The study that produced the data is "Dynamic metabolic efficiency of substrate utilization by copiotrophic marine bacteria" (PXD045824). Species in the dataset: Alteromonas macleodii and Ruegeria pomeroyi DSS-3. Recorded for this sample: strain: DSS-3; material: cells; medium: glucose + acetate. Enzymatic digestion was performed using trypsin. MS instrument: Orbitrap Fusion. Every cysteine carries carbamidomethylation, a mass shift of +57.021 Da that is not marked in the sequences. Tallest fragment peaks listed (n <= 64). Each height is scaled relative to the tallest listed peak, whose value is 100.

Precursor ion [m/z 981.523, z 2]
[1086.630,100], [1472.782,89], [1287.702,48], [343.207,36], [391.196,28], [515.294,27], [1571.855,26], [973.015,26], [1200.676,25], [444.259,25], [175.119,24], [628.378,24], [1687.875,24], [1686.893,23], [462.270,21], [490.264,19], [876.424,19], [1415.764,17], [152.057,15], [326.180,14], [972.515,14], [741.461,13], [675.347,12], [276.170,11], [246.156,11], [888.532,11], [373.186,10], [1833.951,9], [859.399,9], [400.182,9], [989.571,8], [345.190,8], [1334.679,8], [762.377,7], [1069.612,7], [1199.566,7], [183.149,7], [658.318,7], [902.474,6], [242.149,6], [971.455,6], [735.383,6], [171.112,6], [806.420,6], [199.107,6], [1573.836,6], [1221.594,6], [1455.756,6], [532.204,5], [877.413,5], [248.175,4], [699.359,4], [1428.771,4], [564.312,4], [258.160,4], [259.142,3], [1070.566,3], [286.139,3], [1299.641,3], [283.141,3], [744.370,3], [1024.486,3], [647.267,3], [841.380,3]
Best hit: KFDVGQSNPTFLLATPAR (high)
Modifications: none; Bond coverage: 17 of 17; Protein match: Phosphotransferase family protein (SPO1962, Q5LS08); Residues: 32-49; Protein's organism: Ruegeria pomeroyi; Residues the ladder does not order: none
Annotated peaks: {"y1+": 175.119, "y2+": 246.156, "y3+": 343.207, "y4+": 444.259, "y5+": 515.294, "y6+": 628.378, "y7+": 741.461, "y8+": 888.532, "y9+": 989.571, "y10+": 1086.630, "y11+": 1200.676, "y12+": 1287.702, "y13+": 1415.764, "y14+": 1472.782, "y15+": 1571.855, "y16+": 1686.893, "y17+": 1833.951, "b2+": 276.170, "b3+": 391.196, "b4+": 490.264, "b6+": 675.347, "b7+": 762.377, "b8+": 876.424, "b11+": 1221.594, "b12+": 1334.679, "y3-NH3+": 326.180, "y10-NH3+": 1069.612, "y14-NH3+": 1455.756, "b2-H2O+": 258.160, "b2-NH3+": 259.142, "b3-H2O+": 373.186, "b6-NH3+": 658.318, "b7-H2O+": 744.370, "b8-NH3+": 859.399, "a2+": 248.175, "a4+": 462.270, "p-H2O++": 972.515, "p-NH3++": 973.015, "PT-CO internal": 171.112, "PT internal": 199.107, "DVGQ internal": 400.182}